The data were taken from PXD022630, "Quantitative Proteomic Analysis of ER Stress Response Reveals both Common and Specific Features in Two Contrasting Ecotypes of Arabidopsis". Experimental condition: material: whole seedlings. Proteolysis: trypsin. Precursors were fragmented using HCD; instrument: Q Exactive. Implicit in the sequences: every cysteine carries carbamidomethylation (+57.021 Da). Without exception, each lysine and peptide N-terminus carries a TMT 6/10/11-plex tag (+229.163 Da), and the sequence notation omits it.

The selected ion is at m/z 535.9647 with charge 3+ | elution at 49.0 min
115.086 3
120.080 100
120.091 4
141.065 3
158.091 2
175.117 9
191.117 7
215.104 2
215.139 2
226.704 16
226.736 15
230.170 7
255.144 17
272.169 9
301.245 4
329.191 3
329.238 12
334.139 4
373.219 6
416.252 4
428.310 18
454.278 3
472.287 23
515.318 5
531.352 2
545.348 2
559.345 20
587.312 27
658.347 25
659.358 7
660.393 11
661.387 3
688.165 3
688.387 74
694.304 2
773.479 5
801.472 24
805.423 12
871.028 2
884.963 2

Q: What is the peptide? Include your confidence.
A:
#1 VVMELFADVTPR (almost certain)

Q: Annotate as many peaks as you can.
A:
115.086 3 none
120.080 100 imm(F)
120.091 4 none
141.065 3 none
158.091 2 y1-NH3+
175.117 9 y1+
191.117 7 none
215.104 2 internal-DV
215.139 2 none
226.704 16 none
226.736 15 none
230.170 7 intact tag
255.144 17 y2-NH3+
272.169 9 y2+
301.245 4 a1+
329.191 3 none
329.238 12 b1+
334.139 4 internal-FAD
373.219 6 y3+
416.252 4 none
428.310 18 b2+
454.278 3 y4-H2O+
472.287 23 y4+
515.318 5 none
531.352 2 a3+
545.348 2 none
559.345 20 b3+
587.312 27 y5+
658.347 25 y6+
659.358 7 y6+ isotope
660.393 11 a4+
661.387 3 a4+ isotope
688.165 3 none
688.387 74 b4+
694.304 2 none
773.479 5 a5+
801.472 24 b5+
805.423 12 y7+
871.028 2 none
884.963 2 none

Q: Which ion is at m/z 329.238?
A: m/z 329.238 is due to b1+, that is, the first residue (V), charge 1+.